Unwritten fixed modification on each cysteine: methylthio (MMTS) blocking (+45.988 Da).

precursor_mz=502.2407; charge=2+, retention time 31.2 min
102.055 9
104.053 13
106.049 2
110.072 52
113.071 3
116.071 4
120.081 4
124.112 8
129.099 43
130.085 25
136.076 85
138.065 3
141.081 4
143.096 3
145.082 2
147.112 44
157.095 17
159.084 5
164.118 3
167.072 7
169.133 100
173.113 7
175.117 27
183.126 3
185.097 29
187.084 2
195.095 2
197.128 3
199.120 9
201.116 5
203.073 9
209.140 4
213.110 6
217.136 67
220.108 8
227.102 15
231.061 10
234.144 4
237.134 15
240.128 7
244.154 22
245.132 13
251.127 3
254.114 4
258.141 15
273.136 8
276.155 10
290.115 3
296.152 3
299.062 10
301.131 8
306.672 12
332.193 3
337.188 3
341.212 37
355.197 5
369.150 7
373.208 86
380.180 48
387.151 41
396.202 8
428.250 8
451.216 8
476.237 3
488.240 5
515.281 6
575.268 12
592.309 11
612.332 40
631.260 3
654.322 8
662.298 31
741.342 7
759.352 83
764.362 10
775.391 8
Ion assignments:
| m/z | ion |
|---|---|
| 147.112 | y1 |
| 276.155 | y2 |
| 373.208 | y3 |
| 488.240 | y4 |
| 575.268 | y5 |
| 662.298 | y6 |
| 759.352 | y7 |
| 380.180 | y7++ |
| 245.132 | b2 |
| 130.085 | y1-NH3 |
| 355.197 | y3-H2O |
| 741.342 | y7-H2O |
| 217.136 | a2 |
| 387.151 | PSSD internal |
| 102.055 | immonium E |
| 104.053 | immonium M |
Ranking:
1. LMPSSDPEK	0.99
Modifications: none
Monoisotopic mass: 1002.4692 Da
Matched intensity: 40%
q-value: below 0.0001
Protein match: peptidylprolyl isomerase (FKBP10, A0A8V0ZPD8)
Taxon: Gallus gallus
Order taken from the database: L1-M2

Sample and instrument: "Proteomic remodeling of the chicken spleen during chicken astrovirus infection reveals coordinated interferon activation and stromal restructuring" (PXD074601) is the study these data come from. The sample material stems from Gallus gallus. Recorded for this sample: strain: specific-pathogen-free White Leghorn; material: spleen; time: 4 days post-infection. The protease used was trypsin. Data were collected on Q Exactive.